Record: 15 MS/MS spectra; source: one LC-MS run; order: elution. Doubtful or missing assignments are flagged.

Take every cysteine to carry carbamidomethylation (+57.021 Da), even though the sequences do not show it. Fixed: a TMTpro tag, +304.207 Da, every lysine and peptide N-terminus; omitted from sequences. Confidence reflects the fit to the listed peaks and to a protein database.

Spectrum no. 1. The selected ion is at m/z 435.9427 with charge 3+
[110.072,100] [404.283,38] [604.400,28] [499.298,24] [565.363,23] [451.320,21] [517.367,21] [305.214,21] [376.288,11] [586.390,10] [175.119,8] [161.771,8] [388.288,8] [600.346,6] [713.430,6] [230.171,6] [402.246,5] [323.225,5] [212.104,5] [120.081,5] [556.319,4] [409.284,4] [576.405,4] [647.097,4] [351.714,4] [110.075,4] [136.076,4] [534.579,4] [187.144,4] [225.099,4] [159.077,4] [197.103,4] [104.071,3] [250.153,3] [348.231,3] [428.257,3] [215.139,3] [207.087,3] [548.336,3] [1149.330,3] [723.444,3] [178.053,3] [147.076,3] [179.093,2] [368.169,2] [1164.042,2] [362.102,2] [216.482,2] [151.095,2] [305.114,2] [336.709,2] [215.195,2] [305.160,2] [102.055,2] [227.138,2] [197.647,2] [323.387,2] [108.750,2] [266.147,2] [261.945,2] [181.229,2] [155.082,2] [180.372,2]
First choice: no reliable match

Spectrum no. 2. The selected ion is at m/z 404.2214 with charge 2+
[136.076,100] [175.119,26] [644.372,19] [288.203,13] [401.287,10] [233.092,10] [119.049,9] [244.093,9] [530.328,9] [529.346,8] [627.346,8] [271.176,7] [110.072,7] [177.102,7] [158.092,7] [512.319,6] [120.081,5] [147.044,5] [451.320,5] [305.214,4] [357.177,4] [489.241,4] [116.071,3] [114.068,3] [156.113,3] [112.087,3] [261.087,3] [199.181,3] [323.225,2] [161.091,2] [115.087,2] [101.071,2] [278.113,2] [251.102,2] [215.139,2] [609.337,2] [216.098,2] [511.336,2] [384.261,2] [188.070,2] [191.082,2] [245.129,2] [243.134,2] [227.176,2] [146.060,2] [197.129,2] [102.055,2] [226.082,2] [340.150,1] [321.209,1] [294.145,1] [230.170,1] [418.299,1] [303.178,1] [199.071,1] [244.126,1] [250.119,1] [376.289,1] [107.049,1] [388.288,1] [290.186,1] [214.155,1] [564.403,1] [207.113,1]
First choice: unassigned

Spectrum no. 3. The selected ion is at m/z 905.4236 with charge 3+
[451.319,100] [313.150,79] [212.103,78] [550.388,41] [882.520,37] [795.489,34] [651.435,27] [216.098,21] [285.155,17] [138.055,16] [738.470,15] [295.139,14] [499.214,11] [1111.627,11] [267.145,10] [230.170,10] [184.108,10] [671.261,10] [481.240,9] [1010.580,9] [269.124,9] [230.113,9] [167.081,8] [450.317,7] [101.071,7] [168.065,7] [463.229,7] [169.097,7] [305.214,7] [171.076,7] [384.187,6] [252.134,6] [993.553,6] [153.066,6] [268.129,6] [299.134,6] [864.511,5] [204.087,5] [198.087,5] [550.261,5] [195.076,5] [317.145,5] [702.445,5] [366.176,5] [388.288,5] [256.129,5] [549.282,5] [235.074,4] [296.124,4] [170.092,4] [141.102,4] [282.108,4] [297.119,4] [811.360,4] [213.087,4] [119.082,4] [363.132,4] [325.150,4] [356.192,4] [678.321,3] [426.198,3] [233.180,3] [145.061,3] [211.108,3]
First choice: unidentified

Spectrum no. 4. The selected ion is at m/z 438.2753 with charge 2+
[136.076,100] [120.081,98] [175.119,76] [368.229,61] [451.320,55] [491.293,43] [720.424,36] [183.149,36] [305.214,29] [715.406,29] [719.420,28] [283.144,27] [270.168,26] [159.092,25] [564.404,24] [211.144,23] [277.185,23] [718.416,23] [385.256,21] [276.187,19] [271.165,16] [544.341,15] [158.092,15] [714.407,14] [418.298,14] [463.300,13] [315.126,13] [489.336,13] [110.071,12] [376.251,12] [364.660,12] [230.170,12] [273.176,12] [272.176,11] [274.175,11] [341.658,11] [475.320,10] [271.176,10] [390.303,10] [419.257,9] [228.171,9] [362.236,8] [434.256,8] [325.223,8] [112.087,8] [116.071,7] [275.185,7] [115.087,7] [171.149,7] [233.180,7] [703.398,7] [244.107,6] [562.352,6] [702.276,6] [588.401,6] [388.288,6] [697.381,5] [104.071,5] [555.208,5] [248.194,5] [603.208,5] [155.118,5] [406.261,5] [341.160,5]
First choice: no confident match

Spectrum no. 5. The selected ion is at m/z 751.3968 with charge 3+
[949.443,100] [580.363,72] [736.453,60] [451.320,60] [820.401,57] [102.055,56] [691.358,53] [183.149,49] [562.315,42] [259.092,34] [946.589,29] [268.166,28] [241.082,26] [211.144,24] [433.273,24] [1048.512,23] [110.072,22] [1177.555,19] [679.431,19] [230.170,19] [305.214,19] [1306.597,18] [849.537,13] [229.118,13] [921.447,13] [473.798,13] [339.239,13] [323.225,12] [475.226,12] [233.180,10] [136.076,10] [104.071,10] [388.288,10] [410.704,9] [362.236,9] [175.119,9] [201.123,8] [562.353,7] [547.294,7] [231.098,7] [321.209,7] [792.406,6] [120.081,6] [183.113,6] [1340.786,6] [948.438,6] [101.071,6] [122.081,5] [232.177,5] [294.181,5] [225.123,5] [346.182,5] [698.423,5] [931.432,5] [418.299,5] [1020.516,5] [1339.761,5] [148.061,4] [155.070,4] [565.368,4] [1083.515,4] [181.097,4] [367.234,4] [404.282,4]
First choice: GAEEEEVEEPLGVEK (confidence 99%)
Protein match: Paralemmin-3 (PALM3, A6NDB9); Order not fixed by the main ion series: none
Assignments: 102.055 = imm E, 183.149 = int PL-CO, 201.123 = int EV-CO, 211.144 = int PL, 229.118 = int EV, 231.098 = int EE-CO, 241.082 = int EE-H2O, 259.092 = int EE, 268.166 = int PLG, 305.214 = intact tag, 362.236 = b1, 367.234 = int PLGV, 433.273 = b2, 451.320 = y1, 473.798 = y6^2, 562.315 = b3, 562.353 = y2-H2O, 580.363 = y2, 679.431 = y3, 691.358 = b4, 736.453 = y4, 792.406 = a5, 820.401 = b5, 849.537 = y5, 921.447 = a6, 931.432 = b6-H2O, 946.589 = y6, 949.443 = b6, 1020.516 = a7, 1048.512 = b7, 1177.555 = b8, 1306.597 = b9

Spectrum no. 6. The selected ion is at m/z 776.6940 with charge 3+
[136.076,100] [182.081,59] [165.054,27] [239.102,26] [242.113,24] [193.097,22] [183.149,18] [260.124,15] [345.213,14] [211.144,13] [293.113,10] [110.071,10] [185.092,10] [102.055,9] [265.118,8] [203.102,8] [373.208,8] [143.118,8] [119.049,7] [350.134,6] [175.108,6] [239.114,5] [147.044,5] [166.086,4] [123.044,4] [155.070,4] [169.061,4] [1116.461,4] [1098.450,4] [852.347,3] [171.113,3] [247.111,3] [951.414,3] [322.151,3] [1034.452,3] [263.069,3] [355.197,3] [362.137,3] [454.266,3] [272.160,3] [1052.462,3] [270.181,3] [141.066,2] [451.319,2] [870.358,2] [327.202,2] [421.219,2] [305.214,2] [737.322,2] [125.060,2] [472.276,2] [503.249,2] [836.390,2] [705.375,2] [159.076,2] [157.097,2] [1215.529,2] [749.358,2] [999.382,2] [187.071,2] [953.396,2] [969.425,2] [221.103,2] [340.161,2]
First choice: not identified

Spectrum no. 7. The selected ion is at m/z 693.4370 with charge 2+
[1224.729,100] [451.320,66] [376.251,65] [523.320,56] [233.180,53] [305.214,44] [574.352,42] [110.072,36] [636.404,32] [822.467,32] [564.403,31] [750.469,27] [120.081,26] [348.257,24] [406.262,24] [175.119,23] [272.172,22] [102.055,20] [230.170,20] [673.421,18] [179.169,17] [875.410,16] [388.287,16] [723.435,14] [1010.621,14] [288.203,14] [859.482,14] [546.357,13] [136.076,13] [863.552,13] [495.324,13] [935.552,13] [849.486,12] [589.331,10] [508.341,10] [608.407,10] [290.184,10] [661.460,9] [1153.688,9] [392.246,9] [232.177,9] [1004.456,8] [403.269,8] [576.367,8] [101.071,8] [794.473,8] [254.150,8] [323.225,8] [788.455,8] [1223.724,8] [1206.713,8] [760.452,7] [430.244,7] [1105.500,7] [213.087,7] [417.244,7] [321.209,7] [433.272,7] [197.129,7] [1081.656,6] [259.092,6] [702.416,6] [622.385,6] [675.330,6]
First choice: AFLGELK (confidence 95%)
Protein match: DNA-dependent protein kinase catalytic subunit (PRKDC, P78527); Order not fixed by the main ion series: G4-E5
Assignments: 102.055 = imm E, 120.081 = imm F, 305.214 = intact tag, 348.257 = a1, 376.251 = b1, 451.320 = y1, 495.324 = a2, 523.320 = b2, 564.403 = y2, 608.407 = a3, 636.404 = b3, 750.469 = y4, 794.473 = a5, 822.467 = b5, 863.552 = y5, 935.552 = b6, 1010.621 = y6

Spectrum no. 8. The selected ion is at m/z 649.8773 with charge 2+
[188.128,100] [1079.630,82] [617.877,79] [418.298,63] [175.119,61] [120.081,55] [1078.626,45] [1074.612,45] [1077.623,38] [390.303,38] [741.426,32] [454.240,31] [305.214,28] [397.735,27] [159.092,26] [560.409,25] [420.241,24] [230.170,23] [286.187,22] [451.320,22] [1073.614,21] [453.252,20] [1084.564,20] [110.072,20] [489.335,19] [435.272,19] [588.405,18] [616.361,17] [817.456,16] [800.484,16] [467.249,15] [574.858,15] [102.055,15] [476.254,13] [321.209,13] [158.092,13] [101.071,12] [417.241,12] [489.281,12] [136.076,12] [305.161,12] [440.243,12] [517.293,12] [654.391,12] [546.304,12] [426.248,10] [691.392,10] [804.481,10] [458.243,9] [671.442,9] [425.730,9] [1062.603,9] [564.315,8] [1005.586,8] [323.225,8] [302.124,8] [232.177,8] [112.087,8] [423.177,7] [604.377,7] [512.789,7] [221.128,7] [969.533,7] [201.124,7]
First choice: no reliable match

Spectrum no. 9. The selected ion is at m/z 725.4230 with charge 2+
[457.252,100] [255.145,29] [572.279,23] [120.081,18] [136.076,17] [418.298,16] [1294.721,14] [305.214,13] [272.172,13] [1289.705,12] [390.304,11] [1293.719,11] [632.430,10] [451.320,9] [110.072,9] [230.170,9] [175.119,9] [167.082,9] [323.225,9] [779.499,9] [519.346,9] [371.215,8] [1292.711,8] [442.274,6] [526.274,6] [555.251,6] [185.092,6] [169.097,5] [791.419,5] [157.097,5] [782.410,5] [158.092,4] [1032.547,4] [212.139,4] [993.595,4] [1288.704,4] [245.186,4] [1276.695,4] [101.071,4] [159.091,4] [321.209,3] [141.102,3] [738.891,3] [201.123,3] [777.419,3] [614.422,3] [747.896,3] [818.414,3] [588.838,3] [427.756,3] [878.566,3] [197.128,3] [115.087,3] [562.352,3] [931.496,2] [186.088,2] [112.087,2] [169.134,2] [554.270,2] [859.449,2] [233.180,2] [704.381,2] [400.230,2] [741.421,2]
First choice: none found

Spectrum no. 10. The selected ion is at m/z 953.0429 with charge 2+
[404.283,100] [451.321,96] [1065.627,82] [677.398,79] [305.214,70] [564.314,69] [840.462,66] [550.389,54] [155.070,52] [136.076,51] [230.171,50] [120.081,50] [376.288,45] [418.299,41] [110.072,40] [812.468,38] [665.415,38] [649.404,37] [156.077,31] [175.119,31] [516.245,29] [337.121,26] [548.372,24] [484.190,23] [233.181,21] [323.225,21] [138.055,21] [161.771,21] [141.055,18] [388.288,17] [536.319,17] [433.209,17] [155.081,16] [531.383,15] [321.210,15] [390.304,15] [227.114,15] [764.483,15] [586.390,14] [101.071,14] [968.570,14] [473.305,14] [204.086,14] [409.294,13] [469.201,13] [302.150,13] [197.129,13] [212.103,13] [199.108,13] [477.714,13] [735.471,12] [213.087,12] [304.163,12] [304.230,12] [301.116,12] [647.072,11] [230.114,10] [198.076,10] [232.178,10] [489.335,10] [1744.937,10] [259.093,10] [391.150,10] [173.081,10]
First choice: VCLYPGFVDVK (confidence 98%)
Protein match: Alpha-ketoglutarate-dependent dioxygenase alkB homolog 3 (ALKBH3, Q96Q83); Order not fixed by the main ion series: G6-F7
Assignments: 120.081 = imm F, 136.076 = imm Y, 155.081 = int PG, 302.150 = int PGF, 305.214 = intact tag, 376.288 = a1, 404.283 = b1, 451.321 = y1, 516.245 = int PGFVD, 536.319 = a2, 550.389 = y2, 564.314 = b2, 649.404 = a3, 665.415 = y3, 677.398 = b3, 764.483 = y4, 812.468 = a4, 840.462 = b4, 968.570 = y6, 1065.627 = y7

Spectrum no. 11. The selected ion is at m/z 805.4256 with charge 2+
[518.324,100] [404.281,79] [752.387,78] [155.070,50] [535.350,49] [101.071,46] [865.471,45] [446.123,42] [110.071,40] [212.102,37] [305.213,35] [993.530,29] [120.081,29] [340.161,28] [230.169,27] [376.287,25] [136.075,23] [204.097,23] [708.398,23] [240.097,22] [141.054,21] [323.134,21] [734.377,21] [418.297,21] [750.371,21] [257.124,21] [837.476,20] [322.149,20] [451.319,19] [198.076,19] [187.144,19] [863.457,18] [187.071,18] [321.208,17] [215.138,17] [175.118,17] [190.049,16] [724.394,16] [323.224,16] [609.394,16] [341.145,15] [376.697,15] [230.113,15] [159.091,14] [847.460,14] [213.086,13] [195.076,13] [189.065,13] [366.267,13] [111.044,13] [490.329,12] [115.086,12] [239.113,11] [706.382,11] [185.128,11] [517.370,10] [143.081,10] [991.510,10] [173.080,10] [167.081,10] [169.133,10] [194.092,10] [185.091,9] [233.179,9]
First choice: not identified

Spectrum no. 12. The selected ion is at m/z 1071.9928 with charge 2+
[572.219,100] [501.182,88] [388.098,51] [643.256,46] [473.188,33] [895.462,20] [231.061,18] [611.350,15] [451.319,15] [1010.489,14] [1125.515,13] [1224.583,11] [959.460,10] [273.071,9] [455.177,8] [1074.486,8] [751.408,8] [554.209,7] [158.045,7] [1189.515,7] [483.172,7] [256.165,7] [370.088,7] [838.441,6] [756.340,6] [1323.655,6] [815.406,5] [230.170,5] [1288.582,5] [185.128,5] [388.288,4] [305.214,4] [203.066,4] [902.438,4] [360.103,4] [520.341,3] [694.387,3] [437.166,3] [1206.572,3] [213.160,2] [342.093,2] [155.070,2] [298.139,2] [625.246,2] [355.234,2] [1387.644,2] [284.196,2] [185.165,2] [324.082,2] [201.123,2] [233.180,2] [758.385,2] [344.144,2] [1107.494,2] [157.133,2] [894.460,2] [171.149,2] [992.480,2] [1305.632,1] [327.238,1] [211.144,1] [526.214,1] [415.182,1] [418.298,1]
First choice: no reliable match

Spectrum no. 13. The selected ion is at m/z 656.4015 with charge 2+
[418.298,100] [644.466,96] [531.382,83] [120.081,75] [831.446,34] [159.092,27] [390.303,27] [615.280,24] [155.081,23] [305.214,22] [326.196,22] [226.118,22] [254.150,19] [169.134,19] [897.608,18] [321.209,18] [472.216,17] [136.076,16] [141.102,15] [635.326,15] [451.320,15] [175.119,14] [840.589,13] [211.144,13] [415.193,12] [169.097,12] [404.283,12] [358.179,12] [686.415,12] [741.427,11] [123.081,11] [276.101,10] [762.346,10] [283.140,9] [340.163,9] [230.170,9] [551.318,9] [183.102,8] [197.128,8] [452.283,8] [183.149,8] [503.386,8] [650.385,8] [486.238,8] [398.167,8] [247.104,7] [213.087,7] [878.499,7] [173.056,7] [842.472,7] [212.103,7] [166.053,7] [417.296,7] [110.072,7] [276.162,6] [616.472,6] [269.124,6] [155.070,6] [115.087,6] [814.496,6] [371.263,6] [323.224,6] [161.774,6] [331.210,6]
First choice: unassigned

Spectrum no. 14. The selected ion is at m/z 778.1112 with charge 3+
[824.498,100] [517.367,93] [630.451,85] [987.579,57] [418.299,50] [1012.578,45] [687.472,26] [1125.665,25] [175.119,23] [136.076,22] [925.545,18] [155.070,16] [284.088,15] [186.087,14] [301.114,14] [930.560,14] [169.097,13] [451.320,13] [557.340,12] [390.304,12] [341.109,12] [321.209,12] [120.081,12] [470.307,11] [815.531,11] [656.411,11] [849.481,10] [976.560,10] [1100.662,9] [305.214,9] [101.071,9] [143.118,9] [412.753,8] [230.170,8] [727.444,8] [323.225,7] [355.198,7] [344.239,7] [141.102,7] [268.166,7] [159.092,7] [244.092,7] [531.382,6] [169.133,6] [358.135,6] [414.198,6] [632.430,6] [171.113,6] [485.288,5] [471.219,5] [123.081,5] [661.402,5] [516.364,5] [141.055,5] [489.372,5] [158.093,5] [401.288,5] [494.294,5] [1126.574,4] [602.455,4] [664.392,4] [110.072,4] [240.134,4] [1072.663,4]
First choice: unidentified

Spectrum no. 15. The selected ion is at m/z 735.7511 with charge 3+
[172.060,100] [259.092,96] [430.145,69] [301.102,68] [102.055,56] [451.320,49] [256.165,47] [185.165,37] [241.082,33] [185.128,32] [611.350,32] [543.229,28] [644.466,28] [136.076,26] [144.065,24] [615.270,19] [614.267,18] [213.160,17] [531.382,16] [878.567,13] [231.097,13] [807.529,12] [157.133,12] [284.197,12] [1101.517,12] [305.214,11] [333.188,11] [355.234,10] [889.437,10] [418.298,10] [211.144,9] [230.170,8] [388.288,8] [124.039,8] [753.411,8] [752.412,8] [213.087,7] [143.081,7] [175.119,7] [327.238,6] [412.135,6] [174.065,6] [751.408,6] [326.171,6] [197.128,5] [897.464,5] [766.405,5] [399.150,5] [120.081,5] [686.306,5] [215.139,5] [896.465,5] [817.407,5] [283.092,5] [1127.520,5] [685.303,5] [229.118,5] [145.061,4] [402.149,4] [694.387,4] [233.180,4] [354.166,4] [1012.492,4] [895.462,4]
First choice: LLIYAILPDGEVVGDSAR (confidence 70%)
Assignments: 102.055 = imm E, 136.076 = imm Y, 175.119 = y1, 305.214 = intact tag, 333.188 = y3, 418.298 = b1, 531.382 = b2, 644.466 = b3, 807.529 = b4, 878.567 = b5, 889.437 = y9, 1101.517 = y11

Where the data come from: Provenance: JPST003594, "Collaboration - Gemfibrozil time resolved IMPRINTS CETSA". The sample was obtained from Homo sapiens. The sample: strain: PC3; fraction: 17. The proteins underwent trypsin digestion. Note that the data were acquired on Q Exactive with HCD fragmentation.